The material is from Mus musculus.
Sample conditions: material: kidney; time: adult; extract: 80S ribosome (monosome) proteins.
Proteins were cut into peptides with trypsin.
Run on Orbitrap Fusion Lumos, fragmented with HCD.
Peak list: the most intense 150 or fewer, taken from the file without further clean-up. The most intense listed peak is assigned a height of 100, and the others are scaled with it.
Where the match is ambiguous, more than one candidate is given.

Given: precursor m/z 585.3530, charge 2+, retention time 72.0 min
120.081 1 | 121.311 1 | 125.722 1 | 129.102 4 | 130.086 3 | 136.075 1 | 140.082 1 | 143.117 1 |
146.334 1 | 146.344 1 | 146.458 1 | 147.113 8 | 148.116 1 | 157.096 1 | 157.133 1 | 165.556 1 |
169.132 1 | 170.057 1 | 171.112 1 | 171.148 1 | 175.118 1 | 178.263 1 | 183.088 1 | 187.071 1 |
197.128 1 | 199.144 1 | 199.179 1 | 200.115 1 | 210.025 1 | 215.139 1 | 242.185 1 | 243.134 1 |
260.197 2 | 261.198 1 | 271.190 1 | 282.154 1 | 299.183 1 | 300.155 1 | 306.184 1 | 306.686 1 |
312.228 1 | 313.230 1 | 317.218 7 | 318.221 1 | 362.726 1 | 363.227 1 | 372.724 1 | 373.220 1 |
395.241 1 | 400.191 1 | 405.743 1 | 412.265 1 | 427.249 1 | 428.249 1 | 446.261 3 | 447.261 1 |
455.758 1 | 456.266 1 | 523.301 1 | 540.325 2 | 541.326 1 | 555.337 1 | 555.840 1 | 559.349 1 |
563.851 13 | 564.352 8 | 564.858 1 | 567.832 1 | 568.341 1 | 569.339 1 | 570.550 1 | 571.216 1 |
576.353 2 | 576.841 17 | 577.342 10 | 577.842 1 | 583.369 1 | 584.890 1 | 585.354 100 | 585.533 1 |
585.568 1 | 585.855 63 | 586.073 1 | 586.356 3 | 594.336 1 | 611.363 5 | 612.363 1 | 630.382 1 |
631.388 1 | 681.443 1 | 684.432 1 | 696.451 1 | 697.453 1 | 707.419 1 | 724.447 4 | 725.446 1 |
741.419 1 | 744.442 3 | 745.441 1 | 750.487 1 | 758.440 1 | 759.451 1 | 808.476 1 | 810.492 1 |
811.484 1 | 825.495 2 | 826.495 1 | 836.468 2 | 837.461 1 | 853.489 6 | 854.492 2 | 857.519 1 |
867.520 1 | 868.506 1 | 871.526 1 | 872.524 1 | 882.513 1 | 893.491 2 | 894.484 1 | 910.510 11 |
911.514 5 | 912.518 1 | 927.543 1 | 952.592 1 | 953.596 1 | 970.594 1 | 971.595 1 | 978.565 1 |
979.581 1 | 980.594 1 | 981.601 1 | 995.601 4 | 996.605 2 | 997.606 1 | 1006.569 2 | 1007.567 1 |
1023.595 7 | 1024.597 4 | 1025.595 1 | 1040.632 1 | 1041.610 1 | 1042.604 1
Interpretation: (carb)-RVLQALEGLK
Posterior probability: 90%
Mods: carbamylation on the N-terminus
Elemental formula: C51H92N16O15
Bond coverage: 9 of 9
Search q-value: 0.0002
Protein match: Small ribosomal subunit protein eS19 (Rps19, Q9CZX8)
Species: Mus musculus
Residues whose order the peaks leave open: none
Marked peaks: 129.102 = y1-18 | 130.086 = y1-17 | 143.117 = int GL-28 | 147.113 = y1 | 148.116 = y1 iso1 | 171.112 = int GL | 187.071 = int EG | 200.115 = b1 | 215.139 = int LE-28 | 242.185 = y2-18 | 243.134 = int LE | 260.197 = y2 | 261.198 = y2 iso1 | 271.190 = a2 | 282.154 = b2-17 | 299.183 = b2 | 300.155 = int LEG | 306.184 = b5(2+) | 306.686 = b5(2+) iso1 | 317.218 = y3 | 318.221 = y3 iso1 | 362.726 = b6(2+) | 363.227 = b6(2+) iso1 | 395.241 = b3-17 | 412.265 = b3 | 427.249 = b7(2+) | 428.249 = y4-18 | 446.261 = y4 | 447.261 = y4 iso1 | 455.758 = b8(2+) | 523.301 = b4-17 | 540.325 = b4 | 541.326 = b4 iso1 | 559.349 = y5 | 576.353 = prec-18(2+) | 576.841 = prec-17(2+) | 577.342 = prec-17(2+) iso1 | 577.842 = prec-17(2+) iso2 | 583.369 = a5 | 585.354 = prec(2+) | 585.855 = prec(2+) iso1 | 586.356 = prec(2+) iso2 | 594.336 = b5-17 | 611.363 = b5 | 612.363 = b5 iso1 | 630.382 = y6 | 631.388 = y6 iso1 | 696.451 = a6 | 697.453 = a6 iso1 | 707.419 = b6-17 | 724.447 = b6 | 725.446 = b6 iso1 | 741.419 = y7-17 | 758.440 = y7 | 825.495 = a7 | 826.495 = a7 iso1 | 836.468 = b7-17 | 853.489 = b7 | 854.492 = b7 iso1 | 871.526 = y8 | 872.524 = y8 iso1 | 882.513 = a8 | 893.491 = b8-17 | 910.510 = b8 | 911.514 = b8 iso1 | 912.518 = b8 iso2 | 952.592 = y9-18 | 953.596 = y9-18 iso1 | 970.594 = y9 | 971.595 = y9 iso1 | 995.601 = a9 | 996.605 = a9 iso1 | 997.606 = a9 iso2 | 1006.569 = b9-17 | 1007.567 = b9-17 iso1 | 1023.595 = b9 | 1024.597 = b9 iso1 | 1025.595 = b9 iso2